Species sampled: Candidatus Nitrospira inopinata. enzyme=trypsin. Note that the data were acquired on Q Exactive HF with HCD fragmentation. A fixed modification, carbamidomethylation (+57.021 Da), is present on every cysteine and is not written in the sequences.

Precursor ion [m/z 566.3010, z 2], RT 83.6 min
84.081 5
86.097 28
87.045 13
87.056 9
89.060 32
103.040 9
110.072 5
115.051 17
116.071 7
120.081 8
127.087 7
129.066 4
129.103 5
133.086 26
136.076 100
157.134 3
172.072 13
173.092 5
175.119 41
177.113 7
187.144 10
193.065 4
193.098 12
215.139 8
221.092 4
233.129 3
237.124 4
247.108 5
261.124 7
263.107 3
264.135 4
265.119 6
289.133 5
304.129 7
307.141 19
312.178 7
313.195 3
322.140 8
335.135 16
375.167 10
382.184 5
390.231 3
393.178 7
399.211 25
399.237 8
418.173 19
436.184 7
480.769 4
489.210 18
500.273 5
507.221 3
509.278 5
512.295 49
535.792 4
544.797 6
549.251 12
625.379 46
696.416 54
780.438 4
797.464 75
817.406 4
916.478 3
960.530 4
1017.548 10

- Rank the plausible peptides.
  [Carbamyl]-AGYTAIISHR, probability 90%

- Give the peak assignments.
  175.119 -> y1 +R; 312.178 -> y2 +H; 399.211 -> y3 +S; 512.295 -> y4 +I; 625.379 -> y5 +I; 313.195 -> y5(2+); 696.416 -> y6 +A; 797.464 -> y7 +T; 399.237 -> y7(2+); 960.530 -> y8 +Y; 480.769 -> y8(2+); 1017.548 -> y9 +G; 509.278 -> y9(2+); 115.051 -> b1 +[Carbamyl]-A; 172.072 -> b2 +G; 335.135 -> b3 +Y; 436.184 -> b4 +T; 507.221 -> b5 +A; 382.184 -> y3-NH3; 780.438 -> y7-NH3; 390.231 -> y7-H2O(2+); 500.273 -> y9-H2O(2+); 418.173 -> b4-H2O; 489.210 -> b5-H2O; 87.056 -> a1; 307.141 -> a3; 173.092 -> int TA; 193.098 -> int GY-CO; 221.092 -> int GY; 237.124 -> int YT-CO; 247.108 -> int YT-H2O; 265.119 -> int YT; 304.129 -> int GYT-H2O; 322.140 -> int GYT; 393.178 -> int GYTA; 86.097 -> immonium L/I; 110.072 -> immonium H; 136.076 -> immonium Y

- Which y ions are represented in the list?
  y1, y2, y3, y4, y5, y6, y7, y8 and y9.

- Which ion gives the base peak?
  m/z 136.076 is identified as immonium Y, representing the immonium ion of tyrosine.

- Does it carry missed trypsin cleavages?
  No.